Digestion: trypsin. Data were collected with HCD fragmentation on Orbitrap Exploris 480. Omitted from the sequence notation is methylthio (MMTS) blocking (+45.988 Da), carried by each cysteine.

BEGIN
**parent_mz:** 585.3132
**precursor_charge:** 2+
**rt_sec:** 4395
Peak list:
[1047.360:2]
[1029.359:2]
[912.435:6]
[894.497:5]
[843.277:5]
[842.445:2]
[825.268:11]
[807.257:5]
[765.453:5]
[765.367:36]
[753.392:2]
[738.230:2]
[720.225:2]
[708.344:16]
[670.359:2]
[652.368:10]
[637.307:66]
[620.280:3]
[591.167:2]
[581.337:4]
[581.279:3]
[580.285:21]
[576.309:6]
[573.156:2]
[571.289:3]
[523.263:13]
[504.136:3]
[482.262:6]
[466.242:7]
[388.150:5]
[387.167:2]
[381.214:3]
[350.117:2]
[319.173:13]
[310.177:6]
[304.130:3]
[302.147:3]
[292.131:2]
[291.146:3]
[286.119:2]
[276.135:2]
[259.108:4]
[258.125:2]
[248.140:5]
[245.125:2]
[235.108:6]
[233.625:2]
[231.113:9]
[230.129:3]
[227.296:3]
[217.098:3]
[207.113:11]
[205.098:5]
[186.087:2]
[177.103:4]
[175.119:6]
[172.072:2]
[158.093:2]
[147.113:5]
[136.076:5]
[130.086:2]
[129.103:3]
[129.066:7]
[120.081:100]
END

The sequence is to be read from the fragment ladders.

The precursor's neutral mass is 1168.612 Da, given m/z 585.3132 and charge 2+.

We read the y series from the C-terminus, starting from water plus a proton (19.018):
y1 147.113: +128.095 = K
y2 310.177: +163.064 = Y
y3 381.214: +71.037 = A
y4 482.262: +101.048 = T
y6 652.368: +170.106 = possibly A + V, or G + L/I (order not shown)
y7 765.453: +113.085 = L/I
y8 894.497: +129.044 = E
Last y ion to whole peptide (MH+): 275.12 = possibly F + Q, or K + M(+15.99) (order not shown)

Reading, N- to C-terminus: [275.12]EL[170.106]TAYK (unresolved stretches are given as masses). Any L could be I.

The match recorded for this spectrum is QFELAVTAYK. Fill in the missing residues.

Gap 275.12 -> QF (275.127)
Gap 170.106 -> AV (170.106)
The peptide's calculated mass is 1168.613 Da.

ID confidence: 99%
Assignments: 120.081 (imm. F), 652.368 (y6), 482.262 (y4), 576.309 (p-H2O++), 310.177 (y2), 894.497 (y8), 147.113 (y1), 765.453 (y7), 136.076 (imm. Y), 388.150 (b3-NH3), 248.140 (a2), 259.108 (b2-NH3), 129.103 (y1-H2O), 571.289 (b5-H2O), 381.214 (y3), 258.125 (b2-H2O), 276.135 (b2), 387.167 (b3-H2O), 130.086 (y1-NH3), 842.445 (b8-H2O), 670.359 (b6-H2O)